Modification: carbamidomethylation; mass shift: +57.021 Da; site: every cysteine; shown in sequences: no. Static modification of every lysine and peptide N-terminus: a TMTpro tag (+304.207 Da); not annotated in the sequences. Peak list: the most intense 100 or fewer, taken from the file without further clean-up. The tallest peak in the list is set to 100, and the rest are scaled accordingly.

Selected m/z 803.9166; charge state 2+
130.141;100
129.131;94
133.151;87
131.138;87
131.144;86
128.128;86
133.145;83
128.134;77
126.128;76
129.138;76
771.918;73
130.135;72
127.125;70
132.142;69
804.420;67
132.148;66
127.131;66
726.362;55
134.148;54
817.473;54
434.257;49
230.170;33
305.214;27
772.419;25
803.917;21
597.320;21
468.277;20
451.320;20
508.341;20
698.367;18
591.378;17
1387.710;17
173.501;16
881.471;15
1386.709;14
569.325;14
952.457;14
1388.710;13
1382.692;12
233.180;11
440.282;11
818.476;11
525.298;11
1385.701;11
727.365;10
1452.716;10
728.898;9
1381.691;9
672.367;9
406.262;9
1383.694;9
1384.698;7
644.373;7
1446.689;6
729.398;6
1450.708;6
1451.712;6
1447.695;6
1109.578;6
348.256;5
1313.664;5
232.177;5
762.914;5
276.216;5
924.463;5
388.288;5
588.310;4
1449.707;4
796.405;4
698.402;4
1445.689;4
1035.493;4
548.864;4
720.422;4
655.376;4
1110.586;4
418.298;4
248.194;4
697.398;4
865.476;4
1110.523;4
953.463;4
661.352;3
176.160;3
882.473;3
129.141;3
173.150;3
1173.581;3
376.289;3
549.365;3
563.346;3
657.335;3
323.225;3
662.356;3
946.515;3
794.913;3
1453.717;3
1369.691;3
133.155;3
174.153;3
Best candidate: EYEPEM(ox)GK - very high, 99%
Modified residues: oxidation on M6
Error: -1.2 ppm
Intensity explained: 80%
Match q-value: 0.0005
Measured neutral mass: 1605.819 Da
Order not fixed by the main ion series: P4-E5
Matched peaks: 126.13 tag reporter, 127.13 tag reporter, 127.13 tag reporter, 128.13 tag reporter, 128.13 tag reporter, 129.13 tag reporter, 129.14 tag reporter, 129.14 tag reporter, 130.14 tag reporter, 130.14 tag reporter, 131.14 tag reporter, 131.14 tag reporter, 132.14 tag reporter, 132.15 tag reporter, 133.15 tag reporter, 133.15 tag reporter, 133.16 tag reporter, 134.15 tag reporter, 305.21 cleaved tag, 406.26 a1, 434.26 b1, 451.32 y1, 508.34 y2, 569.33 a2, 591.38 y3-CH4SO, 597.32 b2, 655.38 y3, 698.37 a3, 720.42 y4-CH4SO, 726.36 b3, 727.37 b3 isotope, 771.92 precursor-CH4SO(2+), 772.42 precursor-CH4SO(2+) isotope, 794.91 precursor-H2O(2+), 803.92 precursor(2+), 817.47 y5-CH4SO, 818.48 y5-CH4SO isotope, 881.47 y5, 882.47 y5 isotope, 924.46 a5, 946.52 y6-CH4SO, 952.46 b5, 953.46 b5 isotope, 1035.49 b6-CH4SO, 1109.58 y7-CH4SO, 1110.59 y7-CH4SO isotope, 1173.58 y7

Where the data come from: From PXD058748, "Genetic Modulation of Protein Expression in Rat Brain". The sample under study is from Rattus norvegicus. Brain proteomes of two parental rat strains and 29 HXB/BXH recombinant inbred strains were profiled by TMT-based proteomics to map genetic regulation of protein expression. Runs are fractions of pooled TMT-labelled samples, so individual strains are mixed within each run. Sample details: material: whole brain. Enzyme: trypsin. Acquisition details: instrument Orbitrap Fusion, fragmentation HCD.